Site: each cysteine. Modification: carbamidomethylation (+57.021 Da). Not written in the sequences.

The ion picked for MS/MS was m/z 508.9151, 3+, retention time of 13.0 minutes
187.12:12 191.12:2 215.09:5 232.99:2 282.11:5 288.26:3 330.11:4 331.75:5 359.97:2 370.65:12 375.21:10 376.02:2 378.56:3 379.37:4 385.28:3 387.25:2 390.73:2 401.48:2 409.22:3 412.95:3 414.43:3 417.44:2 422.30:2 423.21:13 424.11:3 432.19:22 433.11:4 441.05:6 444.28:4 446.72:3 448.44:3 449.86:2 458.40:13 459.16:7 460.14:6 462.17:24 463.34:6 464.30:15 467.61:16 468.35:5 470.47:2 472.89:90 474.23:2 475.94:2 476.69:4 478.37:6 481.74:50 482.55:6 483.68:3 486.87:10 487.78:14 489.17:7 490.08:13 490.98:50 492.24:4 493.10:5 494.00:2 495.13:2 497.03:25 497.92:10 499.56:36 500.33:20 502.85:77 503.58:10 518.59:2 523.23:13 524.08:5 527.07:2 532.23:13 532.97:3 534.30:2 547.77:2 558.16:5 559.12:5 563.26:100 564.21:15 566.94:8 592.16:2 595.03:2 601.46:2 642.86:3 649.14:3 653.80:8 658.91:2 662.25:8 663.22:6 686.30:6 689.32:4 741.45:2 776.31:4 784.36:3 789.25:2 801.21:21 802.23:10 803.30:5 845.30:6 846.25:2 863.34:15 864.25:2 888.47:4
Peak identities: y3 +SLR at 375.21 | y4 +S at 462.17 | y5 +T at 563.26 | y9 2+ at 467.61 | y12 2+ +EKD at 653.80 | y13 2+ +A at 689.32 | b7 at 776.31 | b9 2+ +SV at 481.74 | b10 2+ +T at 532.23 | b3-H2O at 330.11 | b9-H2O 2+ at 472.89 | b10-H2O 2+ at 523.23 | b8-H2O 2+ or y8-H2O 2+ at 423.21 | y8 2+ or b8 2+ at 432.19 | b8 or y8 at 863.34 | precursor-H2O 3+ at 502.85 | y3 isotope at 376.02 | y4 isotope at 463.34 | y5 isotope at 564.21
Rank 1: M(ox)AEKDANSVTSSLR
Confidence in the match: 0.99
Close rivals: none close
Share of listed intensity explained: 49% | Bond coverage: 7 of 13 | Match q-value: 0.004 | Measured neutral mass: 1523.723 Da

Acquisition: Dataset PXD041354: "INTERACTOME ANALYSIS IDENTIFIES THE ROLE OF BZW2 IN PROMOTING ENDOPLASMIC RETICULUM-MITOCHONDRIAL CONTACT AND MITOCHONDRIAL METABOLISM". The sample was sourced from Homo sapiens. Conditions of this sample: strain: HEK293; material: cells; genotype: stable BZW2 expression; extract: anti-FLAG immunoprecipitation. Proteins were proteolysed with trypsin. Setup: Orbitrap Fusion, CID. Fragment tolerance: 0.5 m/z.